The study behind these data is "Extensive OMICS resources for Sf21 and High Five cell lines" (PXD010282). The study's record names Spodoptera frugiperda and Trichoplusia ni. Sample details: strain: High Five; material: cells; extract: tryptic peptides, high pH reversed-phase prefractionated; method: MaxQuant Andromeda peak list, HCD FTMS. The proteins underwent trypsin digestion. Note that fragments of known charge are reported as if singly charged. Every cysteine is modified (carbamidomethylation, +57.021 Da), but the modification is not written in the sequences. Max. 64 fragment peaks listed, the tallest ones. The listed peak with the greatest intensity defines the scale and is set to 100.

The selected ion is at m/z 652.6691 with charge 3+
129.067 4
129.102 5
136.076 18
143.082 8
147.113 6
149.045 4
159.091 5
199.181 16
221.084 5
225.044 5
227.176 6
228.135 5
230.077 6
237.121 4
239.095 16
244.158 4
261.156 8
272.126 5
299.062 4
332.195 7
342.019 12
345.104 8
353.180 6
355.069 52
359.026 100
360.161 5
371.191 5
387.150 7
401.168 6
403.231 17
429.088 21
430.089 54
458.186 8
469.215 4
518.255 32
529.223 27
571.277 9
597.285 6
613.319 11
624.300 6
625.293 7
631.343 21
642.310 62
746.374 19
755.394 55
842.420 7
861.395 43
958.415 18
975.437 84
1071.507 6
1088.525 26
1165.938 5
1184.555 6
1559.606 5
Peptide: AAEEQIIILNDDIDAANK
ID confidence: 99%
Formula: C83H138N22O32
Calculated monoisotopic mass: 1954.9848 Da
Protein: Protein lava lamp-like (LOC113508037, A0A7E5X0V2)
Taxon: Trichoplusia ni
Measured neutral mass: 1954.985 Da
Assigned peaks:
ion	m/z
y1-H2O	129.10
b2	143.08
y1	147.11
internal-II-CO	199.18
internal-II	227.18
internal-LN	228.14
internal-ND	230.08
y2	261.16
b3	272.13
y3	332.20
internal-NDD	345.10
internal-EQI-H2O	353.18
internal-EQI	371.19
internal-EEQ	387.15
b4	401.17
y4	403.23
internal-AEEQ	458.19
y5	518.26
b5	529.22
b6-H2O	624.30
y6	631.34
b6	642.31
y7	746.37
b7	755.39
y8	861.40
y9-NH3	958.42
y9	975.44
y10-NH3	1071.51
y10	1088.53